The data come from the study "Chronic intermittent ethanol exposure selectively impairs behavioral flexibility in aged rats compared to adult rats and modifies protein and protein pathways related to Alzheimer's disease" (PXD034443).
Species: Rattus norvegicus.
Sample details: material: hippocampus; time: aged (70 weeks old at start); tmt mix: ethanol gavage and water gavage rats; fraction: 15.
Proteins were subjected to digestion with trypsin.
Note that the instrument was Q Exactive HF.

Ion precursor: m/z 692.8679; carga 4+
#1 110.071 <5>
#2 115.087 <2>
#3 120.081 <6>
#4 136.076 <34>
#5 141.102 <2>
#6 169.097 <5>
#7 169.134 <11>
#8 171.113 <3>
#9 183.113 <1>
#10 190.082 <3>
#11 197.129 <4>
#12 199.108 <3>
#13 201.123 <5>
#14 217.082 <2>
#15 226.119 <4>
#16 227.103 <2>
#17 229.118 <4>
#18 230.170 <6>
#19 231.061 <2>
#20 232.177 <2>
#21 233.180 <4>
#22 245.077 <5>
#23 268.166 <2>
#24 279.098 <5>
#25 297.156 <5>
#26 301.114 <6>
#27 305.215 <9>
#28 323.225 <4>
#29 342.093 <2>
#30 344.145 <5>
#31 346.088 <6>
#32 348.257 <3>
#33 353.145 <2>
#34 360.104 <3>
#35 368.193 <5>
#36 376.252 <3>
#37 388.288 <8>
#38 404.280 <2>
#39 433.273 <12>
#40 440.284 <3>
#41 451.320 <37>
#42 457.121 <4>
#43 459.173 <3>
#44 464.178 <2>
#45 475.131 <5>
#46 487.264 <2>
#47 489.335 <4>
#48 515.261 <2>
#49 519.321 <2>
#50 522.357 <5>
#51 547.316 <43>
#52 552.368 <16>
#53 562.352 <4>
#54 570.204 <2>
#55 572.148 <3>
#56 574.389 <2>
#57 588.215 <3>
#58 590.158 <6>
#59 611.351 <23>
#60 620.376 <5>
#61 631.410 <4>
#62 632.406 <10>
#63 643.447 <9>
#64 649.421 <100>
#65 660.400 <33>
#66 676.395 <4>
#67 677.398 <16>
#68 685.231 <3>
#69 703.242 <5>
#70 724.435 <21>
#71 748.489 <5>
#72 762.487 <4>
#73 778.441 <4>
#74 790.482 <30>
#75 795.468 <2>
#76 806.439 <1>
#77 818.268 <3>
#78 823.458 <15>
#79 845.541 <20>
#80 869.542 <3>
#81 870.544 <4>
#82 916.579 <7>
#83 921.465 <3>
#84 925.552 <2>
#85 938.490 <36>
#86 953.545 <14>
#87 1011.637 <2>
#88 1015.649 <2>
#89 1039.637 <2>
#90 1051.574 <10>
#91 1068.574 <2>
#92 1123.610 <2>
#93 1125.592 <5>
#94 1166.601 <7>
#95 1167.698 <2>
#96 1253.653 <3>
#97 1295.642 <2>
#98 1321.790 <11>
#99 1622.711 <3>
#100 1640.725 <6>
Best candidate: [+304.2071]-QNLYDLDEDDDIVAPVPTK[+304.2071]
Estimated probability: 0.99
Modifications: a TMTpro tag on the N-terminus and a TMTpro tag on K19
Molecular formula: C110[13C]14H196N24[15N]4O42
Calculated mass: 2767.4413 Da
Cleavages seen: 16 of 18
Source protein: Polymerase delta-interacting protein 3 (Poldip3, A6HT84)
Residues: 179-197
Precursor neutral mass: 2767.442 Da
Marked peaks: [(136.076, "immonium Y"), (141.102, "int. AP-28"), (169.097, "int. AP"), (169.134, "int. PV-28"), (171.113, "int. VA"), (197.129, "int. PV"), (199.108, "int. PT"), (201.123, "int. DL-28"), (217.082, "int. DE-28"), (229.118, "int. DL"), (231.061, "int. DD"), (245.077, "int. DE"), (268.166, "int. VAP"), (279.098, "int. YD"), (305.215, "tag ion"), (342.093, "int. DED-18"), (344.145, "int. DLD"), (346.088, "int. DDD"), (360.104, "int. DED"), (433.273, "b1"), (451.320, "y1"), (459.173, "int. DDDI"), (475.131, "int. DEDD"), (519.321, "a2"), (547.316, "b2"), (552.368, "y2"), (631.410, "y3-18"), (632.406, "a3"), (649.421, "y3"), (660.400, "b3"), (748.489, "y4"), (795.468, "a4"), (806.439, "b4-17"), (823.458, "b4"), (845.541, "y5"), (916.579, "y6"), (921.465, "b5-17"), (938.490, "b5"), (1015.649, "y7"), (1051.574, "b6"), (1166.601, "b7"), (1295.642, "b8"), (1622.711, "b11-18"), (1640.725, "b11")]